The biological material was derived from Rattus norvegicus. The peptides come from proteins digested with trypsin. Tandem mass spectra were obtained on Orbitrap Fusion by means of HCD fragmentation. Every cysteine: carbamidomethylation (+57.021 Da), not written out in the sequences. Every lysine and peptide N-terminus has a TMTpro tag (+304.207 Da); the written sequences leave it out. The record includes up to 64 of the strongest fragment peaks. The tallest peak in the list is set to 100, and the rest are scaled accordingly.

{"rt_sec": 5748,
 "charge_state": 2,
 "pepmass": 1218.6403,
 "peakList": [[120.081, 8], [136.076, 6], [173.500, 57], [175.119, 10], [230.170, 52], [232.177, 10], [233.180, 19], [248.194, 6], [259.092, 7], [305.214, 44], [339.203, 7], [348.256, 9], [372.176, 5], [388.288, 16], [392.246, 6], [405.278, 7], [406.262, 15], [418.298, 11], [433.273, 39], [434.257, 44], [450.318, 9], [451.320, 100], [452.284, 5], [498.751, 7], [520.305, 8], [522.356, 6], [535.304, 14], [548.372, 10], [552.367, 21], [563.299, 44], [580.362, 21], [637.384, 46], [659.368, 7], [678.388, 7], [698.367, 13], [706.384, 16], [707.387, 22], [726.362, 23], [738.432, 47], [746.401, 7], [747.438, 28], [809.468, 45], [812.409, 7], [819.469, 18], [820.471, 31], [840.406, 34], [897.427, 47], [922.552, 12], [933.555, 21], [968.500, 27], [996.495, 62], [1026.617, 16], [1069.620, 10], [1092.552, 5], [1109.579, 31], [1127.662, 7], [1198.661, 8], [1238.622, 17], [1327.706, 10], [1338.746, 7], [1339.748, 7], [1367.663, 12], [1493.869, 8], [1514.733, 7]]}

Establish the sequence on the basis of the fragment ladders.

Charge 2+ and m/z 1218.6403 put the neutral mass of the precursor at 2435.266 Da.

y series, reading in from the C-terminus, initial value water plus a proton (19.018):
y1 451.320: +432.302 = K(+304.21)
y2 580.362: +129.042 = E
y3 637.384: +57.022 = G
y4 738.432: +101.048 = T
y5 809.468: +71.036 = A
y6 922.552: +113.084 = L/I
y7 1069.620: +147.068 = F
y8 1198.661: +129.041 = E
y9 1327.706: +129.045 = E
The whole peptide (MH+) lies 1108.57 above the last y ion, matching an unassigned stretch

Stepping through the b ions from the N-terminus, beginning from a proton (1.007):
b1 434.257: +433.250 = E with the terminal +304.21
b2 563.299: +129.042 = E
b3 726.362: +163.063 = Y
b4 840.406: +114.044 = N
b5 897.427: +57.021 = G
b6 996.495: +99.068 = V
b7 1109.579: +113.084 = L/I
b8 1238.622: +129.043 = E
b9 1367.663: +129.041 = E
b10 1514.733: +147.070 = F

The spectrum matches EEYNGVIEEFLATGEK, whose calculated mass is 2435.272 Da. The steps do not tell L from I, so the letters chosen there are not shown by the ladders.

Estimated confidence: very high
What each peak is:
y1: 451.320
y2: 580.362
y3: 637.384
y4: 738.432
y5: 809.468
y6: 922.552
y7: 1069.620
y8: 1198.661
y9: 1327.706
b1: 434.257
b2: 563.299
b3: 726.362
b4: 840.406
b5: 897.427
b6: 996.495
b7: 1109.579
b8: 1238.622
b9: 1367.663
b10: 1514.733
b7-NH3: 1092.552
a1: 406.262
a2: 535.304
a3: 698.367
a4: 812.409
a6: 968.500
int EE: 259.092
int IEE: 372.176
immonium F: 120.081
immonium Y: 136.076
cleaved tag: 305.214